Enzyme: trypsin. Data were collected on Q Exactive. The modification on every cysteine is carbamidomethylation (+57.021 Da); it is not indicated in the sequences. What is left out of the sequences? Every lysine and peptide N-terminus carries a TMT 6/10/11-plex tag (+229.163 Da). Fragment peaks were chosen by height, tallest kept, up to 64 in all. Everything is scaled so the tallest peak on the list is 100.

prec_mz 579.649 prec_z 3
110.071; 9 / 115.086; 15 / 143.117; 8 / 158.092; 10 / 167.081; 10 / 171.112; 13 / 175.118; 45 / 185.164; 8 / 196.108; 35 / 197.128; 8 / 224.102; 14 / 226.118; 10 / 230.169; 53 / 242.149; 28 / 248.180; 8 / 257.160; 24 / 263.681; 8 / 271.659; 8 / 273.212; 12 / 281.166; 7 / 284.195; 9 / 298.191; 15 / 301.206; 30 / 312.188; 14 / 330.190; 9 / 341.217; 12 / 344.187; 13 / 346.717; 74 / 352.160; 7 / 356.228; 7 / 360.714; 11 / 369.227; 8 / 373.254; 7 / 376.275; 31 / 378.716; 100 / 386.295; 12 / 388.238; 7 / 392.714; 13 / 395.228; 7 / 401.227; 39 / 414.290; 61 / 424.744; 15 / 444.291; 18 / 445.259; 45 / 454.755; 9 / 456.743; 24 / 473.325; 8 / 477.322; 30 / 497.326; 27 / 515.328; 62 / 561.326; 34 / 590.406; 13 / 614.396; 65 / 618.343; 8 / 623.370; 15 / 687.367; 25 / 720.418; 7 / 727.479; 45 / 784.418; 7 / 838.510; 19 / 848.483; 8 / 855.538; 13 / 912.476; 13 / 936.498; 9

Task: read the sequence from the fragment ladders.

Converting the precursor at m/z 579.649 (3+) to neutral mass gives 1735.925 Da.

y ladder (C-terminus first), start = water + proton (19.018):
y1 175.118: +156.100 = R
y3 373.254: +198.136 = possibly V + V
y4 444.291: +71.037 = A
y5 515.328: +71.037 = A
y6 614.396: +99.068 = V
y7 727.479: +113.083 = L/I
y8 855.538: +128.059 = Q
Gap from the last y ion to MH+: 881.39 = an unassigned stretch

From a start of one proton (1.007), the b ions read from the N-terminal end:
b1 301.206: +300.199 = A with the terminal +229.16
b2 414.290: +113.084 = L/I
b3 561.326: +147.036 = M(+15.99)
b4 618.343: +57.017 = G

Given the precursor mass, the b ion at 618.343 and the y ion at 855.538 break bonds that are 264.06 apart: an unassigned stretch

So far the sequence reads ALM(+15.99)G[gap 264.06]QLVAA[gap 198.136]R, with masses in place of the unread parts. L stands for leucine or isoleucine, which have the same mass.

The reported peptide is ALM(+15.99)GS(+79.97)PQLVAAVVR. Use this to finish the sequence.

264.06 = S(+79.97)P (calculated 264.051)
198.136 = VV (calculated 198.137)
The peptide's calculated mass is 1735.926 Da.

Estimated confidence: firm
Fragment matches:
mz,ion
158.092,y1-NH3
175.118,y1
230.169,tag ion
242.149,int(VAA)
257.160,y2-NH3
273.212,a1
284.195,int(LVA)
301.206,b1
341.217,int(QLV)
356.228,y3-NH3
373.254,y3
386.295,a2
414.290,b2
444.291,y4
497.326,b3-CH4SO
515.328,y5
561.326,b3
614.396,y6
618.343,b4
687.367,b5-H3PO4
727.479,y7
784.418,b6-H3PO4
838.510,y8-NH3
855.538,y8
912.476,b7-H3PO4